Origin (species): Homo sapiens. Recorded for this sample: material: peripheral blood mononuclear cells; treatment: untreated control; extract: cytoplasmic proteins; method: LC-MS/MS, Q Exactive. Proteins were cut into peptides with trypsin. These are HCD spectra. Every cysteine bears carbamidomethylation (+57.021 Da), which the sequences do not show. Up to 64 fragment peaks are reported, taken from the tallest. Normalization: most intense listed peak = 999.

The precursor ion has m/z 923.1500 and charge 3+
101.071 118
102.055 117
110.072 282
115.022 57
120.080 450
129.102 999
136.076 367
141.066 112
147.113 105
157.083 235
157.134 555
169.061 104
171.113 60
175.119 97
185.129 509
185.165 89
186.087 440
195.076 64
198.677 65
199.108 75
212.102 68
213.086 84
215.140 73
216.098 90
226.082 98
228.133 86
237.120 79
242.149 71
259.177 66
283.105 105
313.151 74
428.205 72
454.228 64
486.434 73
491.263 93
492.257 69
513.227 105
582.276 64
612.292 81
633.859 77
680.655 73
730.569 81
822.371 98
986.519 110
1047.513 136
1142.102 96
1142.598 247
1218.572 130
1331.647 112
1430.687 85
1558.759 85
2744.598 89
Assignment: ALGQNPTN[Deamidated]AEVLKVLGNPKSDEMNVK (50%); else ALGQN[Deamidated]PTNAEVLKVLGNPKSDEMNVK (15%); else ALGQ[Deamidated]NPTNAEVLKVLGNPKSDEMNVK (10%); else ALGQNPTNAEVLKVLGNPKSDEMNVK selected as M+1 (5%)
Species: Homo sapiens
Precursor neutral mass: 2766.428 Da
Interpreted peaks for the leading candidate: y(1) 147.113 | y(4) 491.263 | y(7) 822.371 | y(9) 1047.513 | y(11) 1218.572 | y(12) 1331.647 | y(21) 2+ 1142.598 | b(2) 185.129 | b(3) 242.149 | y(1)-H2O 129.102 | a(2) 157.134 | internal NPT 313.151 | immonium Q 101.071 | immonium E 102.055